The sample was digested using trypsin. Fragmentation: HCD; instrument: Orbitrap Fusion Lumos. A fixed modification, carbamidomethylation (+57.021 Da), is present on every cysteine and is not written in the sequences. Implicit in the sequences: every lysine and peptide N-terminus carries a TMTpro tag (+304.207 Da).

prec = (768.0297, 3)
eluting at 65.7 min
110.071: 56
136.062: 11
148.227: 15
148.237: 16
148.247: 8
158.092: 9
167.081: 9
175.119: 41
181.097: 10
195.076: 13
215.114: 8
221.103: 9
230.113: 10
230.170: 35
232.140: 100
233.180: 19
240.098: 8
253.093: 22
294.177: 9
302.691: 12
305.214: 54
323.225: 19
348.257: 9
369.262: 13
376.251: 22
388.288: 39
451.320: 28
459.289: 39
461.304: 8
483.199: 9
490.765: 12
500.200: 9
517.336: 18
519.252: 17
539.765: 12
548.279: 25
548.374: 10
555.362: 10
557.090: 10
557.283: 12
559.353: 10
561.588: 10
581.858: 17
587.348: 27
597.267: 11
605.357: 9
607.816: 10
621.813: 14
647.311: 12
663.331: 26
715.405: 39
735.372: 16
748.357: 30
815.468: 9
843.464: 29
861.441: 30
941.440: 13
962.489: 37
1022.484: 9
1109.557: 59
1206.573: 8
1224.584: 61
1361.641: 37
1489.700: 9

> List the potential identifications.
AT[+79.9663]QQQHDFTLTQTADGR - 99%

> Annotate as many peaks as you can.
[(110.071, "imm H"), (158.092, "y1-NH3+"), (175.119, "y1+"), (215.114, "y2-NH3+"), (230.113, "int. TQ"), (232.140, "y2+"), (253.093, "int. HD"), (305.214, "tag ion"), (348.257, "a1+"), (376.251, "b1+"), (459.289, "b2-H3PO4+"), (490.765, "b6-H3PO4++"), (519.252, "y5+"), (548.279, "b7-H3PO4++"), (587.348, "b3-H3PO4+"), (597.267, "b7++"), (621.813, "b8-H3PO4++"), (647.311, "y6+"), (715.405, "b4-H3PO4+"), (735.372, "precursor-H3PO4+++"), (748.357, "y7+"), (843.464, "b5-H3PO4+"), (861.441, "y8+"), (941.440, "b5+"), (962.489, "y9+"), (1109.557, "y10+"), (1206.573, "y11-H2O+"), (1224.584, "y11+"), (1361.641, "y12+"), (1489.700, "y13+")]